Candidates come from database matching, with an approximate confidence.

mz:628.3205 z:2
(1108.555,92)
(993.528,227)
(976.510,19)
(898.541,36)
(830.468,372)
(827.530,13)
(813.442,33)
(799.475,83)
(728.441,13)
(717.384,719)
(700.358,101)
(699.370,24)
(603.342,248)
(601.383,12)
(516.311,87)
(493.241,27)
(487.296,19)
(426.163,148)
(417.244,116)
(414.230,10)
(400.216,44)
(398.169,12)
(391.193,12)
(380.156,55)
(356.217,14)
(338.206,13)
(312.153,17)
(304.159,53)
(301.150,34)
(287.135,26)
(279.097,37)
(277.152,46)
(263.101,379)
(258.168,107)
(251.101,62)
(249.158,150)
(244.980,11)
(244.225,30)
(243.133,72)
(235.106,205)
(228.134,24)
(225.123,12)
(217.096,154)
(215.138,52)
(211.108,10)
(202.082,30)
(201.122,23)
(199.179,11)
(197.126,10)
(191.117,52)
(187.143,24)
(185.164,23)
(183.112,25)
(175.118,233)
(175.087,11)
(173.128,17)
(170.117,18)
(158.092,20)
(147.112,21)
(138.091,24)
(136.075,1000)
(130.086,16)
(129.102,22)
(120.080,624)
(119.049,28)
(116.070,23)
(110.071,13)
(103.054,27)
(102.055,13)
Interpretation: FDYLNSVLER
Confidence: 99%
Not ruled out: none close
Molecular formula: C57H86N14O18; Calculated monoisotopic mass: 1254.6245 Da; Error: +1.6 ppm; Matched intensity: 84%; Bonds covered: 9 of 9; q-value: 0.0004; Protein match: Phosphotransferase (DASC09_027840, A0AAV5QLZ2); Protein positions: 399-408
Fragment annotation: {"immonium E": 102.055, "immonium F": 120.080, "immonium Y": 136.075, "y1-NH3": 158.092, "y1": 175.118, "int. NS": 202.082, "int. LE-CO": 215.138, "int. LE-H2O": 225.123, "int. LN": 228.134, "a2": 235.106, "int. LE": 243.133, "int. YL-CO": 249.158, "int. DY-CO": 251.101, "b2": 263.101, "int. YL": 277.152, "int. DY": 279.097, "y2-NH3": 287.135, "int. NSV": 301.150, "y2": 304.159, "int. YLN": 391.193, "a3": 398.169, "y3-NH3": 400.216, "int. LNSV": 414.230, "y3": 417.244, "b3": 426.163, "y4": 516.311, "y5": 603.342, "y6-H2O": 699.370, "y6-NH3": 700.358, "y6": 717.384, "y7-NH3": 813.442, "y7": 830.468, "y8-NH3": 976.510, "y8": 993.528, "y9": 1108.555}

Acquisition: Organism(s): Saccharomycopsis capsularis. The sample: strain: CBS7262; material: cells; treatment: sporulation conditions; medium: YM agar; time: 24 days at 25°C. enzyme=trypsin. The instrument in this experiment was Q Exactive. Fragment m/z values are singly charged equivalents where a charge could be assigned, and as recorded otherwise.